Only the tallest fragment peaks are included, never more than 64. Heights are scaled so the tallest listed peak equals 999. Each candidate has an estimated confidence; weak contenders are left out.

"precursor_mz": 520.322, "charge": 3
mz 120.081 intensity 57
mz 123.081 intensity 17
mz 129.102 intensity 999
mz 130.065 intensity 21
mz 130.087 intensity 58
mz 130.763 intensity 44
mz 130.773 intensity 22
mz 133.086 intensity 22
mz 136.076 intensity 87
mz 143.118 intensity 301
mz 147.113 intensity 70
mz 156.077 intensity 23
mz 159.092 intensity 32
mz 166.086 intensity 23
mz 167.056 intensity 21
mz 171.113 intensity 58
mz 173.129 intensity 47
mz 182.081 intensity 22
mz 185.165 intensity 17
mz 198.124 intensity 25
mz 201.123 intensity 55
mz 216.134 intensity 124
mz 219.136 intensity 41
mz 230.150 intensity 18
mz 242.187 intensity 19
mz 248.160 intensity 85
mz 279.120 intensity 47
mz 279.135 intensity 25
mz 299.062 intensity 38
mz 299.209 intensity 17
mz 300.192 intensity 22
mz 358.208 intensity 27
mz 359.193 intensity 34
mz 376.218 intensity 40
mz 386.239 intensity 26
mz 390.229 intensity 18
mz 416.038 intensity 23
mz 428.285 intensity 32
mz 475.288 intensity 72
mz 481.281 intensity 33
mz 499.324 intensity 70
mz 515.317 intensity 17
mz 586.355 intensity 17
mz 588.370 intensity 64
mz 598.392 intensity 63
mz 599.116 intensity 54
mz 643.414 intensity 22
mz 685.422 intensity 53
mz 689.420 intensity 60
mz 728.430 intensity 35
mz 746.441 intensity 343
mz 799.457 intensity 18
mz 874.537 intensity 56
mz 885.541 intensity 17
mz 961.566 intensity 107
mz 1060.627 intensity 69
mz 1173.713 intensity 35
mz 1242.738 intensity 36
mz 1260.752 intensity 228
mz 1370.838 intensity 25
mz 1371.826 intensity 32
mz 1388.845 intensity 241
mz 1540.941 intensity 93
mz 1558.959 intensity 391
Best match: GLKSLVSKGTLVQTK
Conf.: weak, 50%
Not ruled out: GIKSLVSKGTLVQTK (weak, 50%)
I/L variants: identical fragment masses.
Fragment ions, taking the likeliest candidate: 147.113 is y(1), 248.160 is y(2), 376.218 is y(3), 475.288 is y(4), 588.370 is y(5), 689.420 is y(6), 746.441 is y(7), 874.537 is y(8), 961.566 is y(9), 1060.627 is y(10), 1173.713 is y(11), 1260.752 is y(12), 1388.845 is y(13), 171.113 is b(2), 299.209 is b(3), 386.239 is b(4), 499.324 is b(5), 598.392 is b(6), 685.422 is b(7), 129.102 is y(1)-H2O, 130.087 is y(1)-NH3, 230.150 is y(2)-H2O, 358.208 is y(3)-H2O, 359.193 is y(3)-NH3, 728.430 is y(7)-H2O, 1242.738 is y(12)-H2O, 1370.838 is y(13)-H2O, 1371.826 is y(13)-NH3, 143.118 is a(2), 1558.959 is p, 173.129 is internal SL-CO, 198.124 is internal KS-H2O, 201.123 is internal SL, 216.134 is internal KS, 242.187 is internal LK, 300.192 is internal SLV, 428.285 is internal KSLV

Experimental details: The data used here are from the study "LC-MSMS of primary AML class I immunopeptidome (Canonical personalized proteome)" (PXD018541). Taxon: Homo sapiens. About 98 million thawed leukemic blasts were snap-frozen. MHC class I peptides were immunopurified and analysed by label-free LC-MS/MS on a Q Exactive HF, mostly in two technical replicates per sample. Conditions of this sample: material: leukemic blasts; clinical group: acute myeloid leukemia; extract: MHC class I peptides. The peptides were measured without protease digestion. Measurements were performed with Q Exactive HF as the instrument.